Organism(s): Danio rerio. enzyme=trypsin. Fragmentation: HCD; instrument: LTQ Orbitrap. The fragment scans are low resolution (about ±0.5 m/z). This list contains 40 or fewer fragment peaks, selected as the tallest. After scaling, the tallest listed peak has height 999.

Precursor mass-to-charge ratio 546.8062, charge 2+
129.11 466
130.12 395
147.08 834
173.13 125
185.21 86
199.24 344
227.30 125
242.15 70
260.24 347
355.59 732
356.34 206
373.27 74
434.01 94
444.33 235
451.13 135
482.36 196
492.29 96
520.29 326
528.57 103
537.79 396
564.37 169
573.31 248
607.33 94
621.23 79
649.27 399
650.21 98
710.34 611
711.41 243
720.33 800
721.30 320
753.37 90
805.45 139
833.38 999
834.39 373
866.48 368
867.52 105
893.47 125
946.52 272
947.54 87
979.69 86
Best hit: [Carbamidomethyl]-DIPEHALLK [fair, 70%]; or D[Carbamidomethyl]IPEHALLK [speculative, 15%]; or [Carbamidomethyl]-DIPHEALLK [speculative, 5%]
Fragment ions (best match):
147.08: y1
260.24: y2
373.27: y3
444.33: y4
710.34: y6
355.59: y6++
173.13: b1
649.27: b5
720.33: b6
833.38: b7
946.52: b8
129.11: y1-H2O
242.15: y2-H2O
564.37: y5-NH3
621.23: a5
805.45: a7
537.79: p-H2O++
650.21: b5 isotope
711.41: y6 isotope
721.30: b6 isotope
834.39: b7 isotope
947.54: b8 isotope